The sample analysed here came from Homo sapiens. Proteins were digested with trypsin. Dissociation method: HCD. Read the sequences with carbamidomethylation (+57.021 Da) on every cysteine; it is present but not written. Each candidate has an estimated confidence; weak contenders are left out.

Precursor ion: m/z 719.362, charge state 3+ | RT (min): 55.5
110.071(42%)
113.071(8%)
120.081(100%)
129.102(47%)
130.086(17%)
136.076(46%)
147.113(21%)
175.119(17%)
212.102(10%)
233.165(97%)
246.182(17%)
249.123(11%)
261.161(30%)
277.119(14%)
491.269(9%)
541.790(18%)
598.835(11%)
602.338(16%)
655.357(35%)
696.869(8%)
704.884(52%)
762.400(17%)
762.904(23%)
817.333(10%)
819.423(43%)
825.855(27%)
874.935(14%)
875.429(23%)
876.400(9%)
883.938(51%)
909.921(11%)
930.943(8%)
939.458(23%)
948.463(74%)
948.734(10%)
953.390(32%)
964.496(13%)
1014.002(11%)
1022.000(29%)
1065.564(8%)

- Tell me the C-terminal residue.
  Arginine (R)

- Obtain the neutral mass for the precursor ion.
  M = (m/z − 1.00728) × 3 = 2155.064 Da.

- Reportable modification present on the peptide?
  Negative.

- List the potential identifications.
  LFEENDVNLTHIESRPSR (very high)

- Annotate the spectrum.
  110.071 = imm. H, 120.081 = imm. F, 175.119 = y1, 233.165 = a2, 249.123 = int. FE-28, 261.161 = b2, 277.119 = int. FE, 491.269 = y8^2, 541.790 = y9^2, 602.338 = y5, 655.357 = y11^2, 704.884 = y12^2, 762.400 = y13^2, 762.904 = y13^2 isotope, 819.423 = y14^2, 874.935 = y15-18^2, 875.429 = y15-17^2, 883.938 = y15^2, 939.458 = b16-17^2, 948.463 = y16^2, 964.496 = y8-17, 1022.000 = y17^2